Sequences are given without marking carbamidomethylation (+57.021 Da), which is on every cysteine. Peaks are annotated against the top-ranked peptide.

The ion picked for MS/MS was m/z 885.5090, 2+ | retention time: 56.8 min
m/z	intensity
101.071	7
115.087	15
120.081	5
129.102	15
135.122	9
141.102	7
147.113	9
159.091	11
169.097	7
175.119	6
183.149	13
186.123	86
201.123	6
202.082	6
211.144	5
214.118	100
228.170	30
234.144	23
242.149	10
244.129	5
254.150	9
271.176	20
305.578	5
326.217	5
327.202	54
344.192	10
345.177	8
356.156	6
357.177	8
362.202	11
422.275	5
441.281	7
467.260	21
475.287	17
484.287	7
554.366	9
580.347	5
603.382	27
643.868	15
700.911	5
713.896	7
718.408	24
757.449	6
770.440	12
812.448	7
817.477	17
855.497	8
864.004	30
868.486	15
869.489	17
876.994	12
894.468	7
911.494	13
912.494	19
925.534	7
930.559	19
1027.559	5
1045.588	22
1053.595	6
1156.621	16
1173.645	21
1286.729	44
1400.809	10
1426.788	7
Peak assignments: 101.071 -> imm. Q; 129.102 -> y1-H2O; 147.113 -> y1; 186.123 -> a2; 214.118 -> b2; 234.144 -> y2; 242.149 -> int LQ; 244.129 -> int DK; 271.176 -> int LR[Deamidated]; 327.202 -> b3; 344.192 -> y3-H2O; 345.177 -> y3-NH3; 357.177 -> int LQD; 362.202 -> y3; 467.260 -> b4-NH3; 475.287 -> y4; 484.287 -> b4; 580.347 -> b5-NH3; 603.382 -> y5; 643.868 -> y11^2+; 713.896 -> y12-NH3^2+; 718.408 -> y6; 770.440 -> y13-NH3^2+; 812.448 -> b14^2+; 817.477 -> y7; 876.994 -> precursor-NH3^2+; 930.559 -> y8; 1045.588 -> y9; 1156.621 -> y10-NH3; 1173.645 -> y10; 1286.729 -> y11; 1426.788 -> y12-NH3
Sequence: NVLR[Deamidated]LQDLVDKLQSK (probable, 90%)
Molecular formula: C77H136N22O25; Theoretical neutral mass: 1769.0047 Da; Mass error: -0.7 ppm; Cleavages seen: 13 of 14; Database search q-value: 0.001; Protein's organism: Mus musculus; Measured neutral mass: 1769.003 Da; Order not shown by the fragments: N1-V2

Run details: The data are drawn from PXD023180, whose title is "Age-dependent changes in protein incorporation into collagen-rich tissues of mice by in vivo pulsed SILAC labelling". The material is from Mus musculus. Recorded for this sample: treatment: pulsed SILAC heavy lysine diet. The proteins were cleaved with trypsin. How were the ions fragmented? By HCD.